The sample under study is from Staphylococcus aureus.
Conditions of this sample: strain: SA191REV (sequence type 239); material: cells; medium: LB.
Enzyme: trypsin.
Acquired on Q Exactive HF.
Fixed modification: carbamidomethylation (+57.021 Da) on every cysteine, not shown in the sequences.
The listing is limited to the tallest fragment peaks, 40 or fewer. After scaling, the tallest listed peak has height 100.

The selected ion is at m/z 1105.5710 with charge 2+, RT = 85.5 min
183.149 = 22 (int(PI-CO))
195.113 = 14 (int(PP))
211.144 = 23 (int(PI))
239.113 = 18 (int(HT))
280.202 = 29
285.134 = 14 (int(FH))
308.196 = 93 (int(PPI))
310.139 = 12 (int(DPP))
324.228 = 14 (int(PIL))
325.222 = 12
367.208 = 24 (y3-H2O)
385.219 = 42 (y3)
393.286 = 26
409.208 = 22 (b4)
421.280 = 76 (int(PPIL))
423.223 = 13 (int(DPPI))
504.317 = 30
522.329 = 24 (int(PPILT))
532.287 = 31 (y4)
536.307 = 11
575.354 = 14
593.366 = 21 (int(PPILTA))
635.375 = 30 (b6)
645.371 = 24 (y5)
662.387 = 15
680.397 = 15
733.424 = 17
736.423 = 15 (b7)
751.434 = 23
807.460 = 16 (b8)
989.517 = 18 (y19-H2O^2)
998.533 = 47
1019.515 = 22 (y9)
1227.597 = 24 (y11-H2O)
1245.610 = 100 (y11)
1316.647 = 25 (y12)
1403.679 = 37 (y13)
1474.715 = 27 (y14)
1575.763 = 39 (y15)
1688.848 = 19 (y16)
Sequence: VDPPILTASAPEGTSELFHTK
P(correct): 99%
PTMs: none
Chemical formula: C99H156N24O33
Precursor mass error: +0.4 ppm
Matched intensity: 78%
Protein match: Asparagine--tRNA ligase (asnS, P67571)
Neutral mass: 2209.127 Da
Residues the ladder does not order: V1-P4, P11-E12, G13-E16, H19-K21